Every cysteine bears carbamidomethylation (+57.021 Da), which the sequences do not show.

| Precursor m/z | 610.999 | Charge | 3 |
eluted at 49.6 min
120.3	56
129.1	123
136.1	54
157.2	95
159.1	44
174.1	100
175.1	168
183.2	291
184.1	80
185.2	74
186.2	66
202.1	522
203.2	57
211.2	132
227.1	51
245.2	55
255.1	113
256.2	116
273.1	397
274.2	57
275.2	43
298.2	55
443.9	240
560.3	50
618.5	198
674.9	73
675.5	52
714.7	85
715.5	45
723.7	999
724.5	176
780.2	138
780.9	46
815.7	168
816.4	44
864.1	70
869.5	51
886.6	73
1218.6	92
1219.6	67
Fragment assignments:
* 175.1 = y_1 +R
* 886.6 = y_7
* 443.9 = y_7^2
* 618.5 = y_10^2 +SFD
* 674.9 = y_11^2 +I
* 723.7 = y_12^2 +P
* 780.2 = y_13^2 +L
* 815.7 = y_14^2 +A
* 202.1 = b_2 +NS
* 273.1 = b_3 +A
* 157.2 = y_1-H2O
* 869.5 = y_7-NH3
* 1218.6 = y_10-NH3
* 714.7 = y_12-H2O^2
* 255.1 = b_3-H2O
* 256.2 = b_3-NH3
* 174.1 = a_2
* 245.2 = a_3
* 120.3 = imm(F)
* 1219.6 = y_10-NH3 iso1
Best hit: NSALPISFDQILNSRR (0.90)
PTMs: none | Matched intensity: 70% | Bonds covered: 7 of 15 | Observed mass: 1829.975 Da | Order not shown by the fragments: N1-S2, S7-D9, Q10-R15

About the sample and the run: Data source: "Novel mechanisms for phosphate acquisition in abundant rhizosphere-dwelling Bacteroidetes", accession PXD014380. The sample is from Flavobacterium sp. 316. Sample conditions: strain: DSM2064 (UW101); treatment: phosphate deplete; dose: 50 µM KH2PO4; medium: Minimal A medium with glucose. Proteins were subjected to digestion with trypsin. Instrument of acquisition: Orbitrap Fusion ETD. Fragment masses are of low resolution, good to about 0.5 m/z.